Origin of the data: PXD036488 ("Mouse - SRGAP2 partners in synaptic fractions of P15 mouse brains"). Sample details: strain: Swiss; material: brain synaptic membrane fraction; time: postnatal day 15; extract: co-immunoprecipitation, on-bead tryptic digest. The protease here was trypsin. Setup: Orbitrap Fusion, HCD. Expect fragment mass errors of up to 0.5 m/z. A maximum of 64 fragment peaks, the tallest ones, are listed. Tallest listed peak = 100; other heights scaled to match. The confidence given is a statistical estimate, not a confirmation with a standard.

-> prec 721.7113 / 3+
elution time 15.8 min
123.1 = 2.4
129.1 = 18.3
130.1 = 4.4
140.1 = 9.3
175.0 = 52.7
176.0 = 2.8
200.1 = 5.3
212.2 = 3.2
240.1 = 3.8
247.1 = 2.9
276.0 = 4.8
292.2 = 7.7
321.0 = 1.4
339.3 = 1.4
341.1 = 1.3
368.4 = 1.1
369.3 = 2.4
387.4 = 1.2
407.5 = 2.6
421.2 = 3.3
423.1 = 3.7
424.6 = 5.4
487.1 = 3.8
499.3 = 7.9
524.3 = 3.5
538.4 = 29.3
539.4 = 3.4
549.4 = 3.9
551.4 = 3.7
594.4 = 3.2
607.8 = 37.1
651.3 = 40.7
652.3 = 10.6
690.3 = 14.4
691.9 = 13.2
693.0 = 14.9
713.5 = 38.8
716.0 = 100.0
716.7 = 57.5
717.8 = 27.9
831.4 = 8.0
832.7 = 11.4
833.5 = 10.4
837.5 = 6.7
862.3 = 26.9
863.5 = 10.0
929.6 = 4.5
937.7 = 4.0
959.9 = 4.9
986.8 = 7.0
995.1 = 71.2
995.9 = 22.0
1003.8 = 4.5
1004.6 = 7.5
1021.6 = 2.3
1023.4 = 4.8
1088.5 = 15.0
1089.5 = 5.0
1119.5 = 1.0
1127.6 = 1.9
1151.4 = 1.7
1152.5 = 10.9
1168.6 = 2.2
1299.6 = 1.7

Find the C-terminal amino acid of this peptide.
Arginine [R].

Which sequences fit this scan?
NLDRPHEPEKVPRAPHDR, probability 99%

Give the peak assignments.
y1 = 175.0, a2 = 200.1, y7^2+ = 424.6, b4 = 499.3, y4 = 524.3, y9^2+ = 538.4, y15^3+ = 607.8, y11^2+ = 651.3, y7-17 = 831.4, y14^2+ = 832.7, b7 = 862.3, b7 M+1 = 863.5, b16^2+ = 937.7, b17^2+ = 995.1, b9 = 1088.5, b9 M+1 = 1089.5

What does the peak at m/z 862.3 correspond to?
m/z 862.3 is identified as b7, representing the first 7 residues (NLDRPHE), charge 1+.

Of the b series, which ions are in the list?
b4, b7, b9, b16 and b17.